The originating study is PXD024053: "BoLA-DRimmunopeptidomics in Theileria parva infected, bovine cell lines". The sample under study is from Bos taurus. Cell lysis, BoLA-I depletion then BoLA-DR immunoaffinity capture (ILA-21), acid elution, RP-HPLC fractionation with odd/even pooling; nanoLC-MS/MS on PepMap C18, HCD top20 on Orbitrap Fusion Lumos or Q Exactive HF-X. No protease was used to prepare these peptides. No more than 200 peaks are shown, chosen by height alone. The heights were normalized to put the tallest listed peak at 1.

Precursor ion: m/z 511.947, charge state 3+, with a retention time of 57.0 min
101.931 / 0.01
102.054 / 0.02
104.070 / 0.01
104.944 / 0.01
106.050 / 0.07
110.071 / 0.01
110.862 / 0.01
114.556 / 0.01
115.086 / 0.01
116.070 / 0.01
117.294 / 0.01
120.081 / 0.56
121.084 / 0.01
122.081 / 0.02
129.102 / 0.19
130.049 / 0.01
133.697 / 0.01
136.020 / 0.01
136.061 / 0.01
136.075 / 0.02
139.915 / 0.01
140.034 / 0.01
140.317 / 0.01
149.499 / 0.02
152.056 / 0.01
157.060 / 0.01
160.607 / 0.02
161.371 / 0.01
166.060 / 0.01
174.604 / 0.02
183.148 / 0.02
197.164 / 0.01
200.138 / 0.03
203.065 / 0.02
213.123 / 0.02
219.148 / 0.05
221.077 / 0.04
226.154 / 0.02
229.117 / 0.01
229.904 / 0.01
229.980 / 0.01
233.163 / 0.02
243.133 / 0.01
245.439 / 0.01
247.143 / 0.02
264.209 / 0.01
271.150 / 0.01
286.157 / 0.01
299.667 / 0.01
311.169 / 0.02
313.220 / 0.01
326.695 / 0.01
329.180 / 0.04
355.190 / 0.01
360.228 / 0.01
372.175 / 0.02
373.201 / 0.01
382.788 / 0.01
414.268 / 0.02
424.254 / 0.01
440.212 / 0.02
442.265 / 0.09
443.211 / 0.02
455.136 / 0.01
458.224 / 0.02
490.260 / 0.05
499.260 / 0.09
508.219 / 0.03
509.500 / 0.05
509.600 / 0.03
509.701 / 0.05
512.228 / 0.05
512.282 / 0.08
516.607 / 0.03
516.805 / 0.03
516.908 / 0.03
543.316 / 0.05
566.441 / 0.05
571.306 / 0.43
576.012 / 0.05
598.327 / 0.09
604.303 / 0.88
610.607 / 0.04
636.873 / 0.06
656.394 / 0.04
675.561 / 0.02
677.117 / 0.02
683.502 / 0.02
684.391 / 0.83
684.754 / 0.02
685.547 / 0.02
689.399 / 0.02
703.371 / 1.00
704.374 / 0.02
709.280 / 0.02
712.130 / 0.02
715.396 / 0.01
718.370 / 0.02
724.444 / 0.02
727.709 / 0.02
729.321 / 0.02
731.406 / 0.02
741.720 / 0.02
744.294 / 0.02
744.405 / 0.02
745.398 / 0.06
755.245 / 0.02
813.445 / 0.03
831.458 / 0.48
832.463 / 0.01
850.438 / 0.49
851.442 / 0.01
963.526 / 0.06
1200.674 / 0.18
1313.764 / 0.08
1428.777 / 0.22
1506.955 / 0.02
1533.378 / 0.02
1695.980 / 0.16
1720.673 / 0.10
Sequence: KAEIELFVNRLDS, probability 99%
Modified residues: none
Intensity explained: 75%
Bond coverage: 11 of 12
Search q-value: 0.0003
Source protein: Transmembrane 9 superfamily member (TM9SF2, A0AAA9SD81)
Organism: Bos taurus
Neutral mass: 1532.819 Da
Residues whose order the peaks leave open: K1-A2
Explained peaks: 102.054 E immonium, 106.050 y1, 120.081 F immonium, 121.084 F immonium isotope, 200.138 b2, 203.065 y2-H2O, 213.123 b4-NH3²⁺, 219.148 internal FV-CO, 221.077 y2, 229.117 internal LD, 243.133 internal EI, 247.143 internal FV, 271.150 internal NR, 286.157 b5²⁺, 311.169 b3-H2O, 329.180 b3, 360.228 internal LFV, 372.175 internal EIE, 414.268 a4, 424.254 b4-H2O, 442.265 b4, 443.211 internal AEIE, 490.260 y4, 499.260 internal NRLD, 543.316 a5, 571.306 b5, 604.303 y5, 656.394 a6, 684.391 b6, 703.371 y6, 704.374 y6 isotope, 813.445 b7-H2O, 831.458 b7, 832.463 b7 isotope, 850.438 y7, 851.442 y7 isotope, 963.526 y8, 1200.674 b10, 1313.764 b11, 1428.777 b12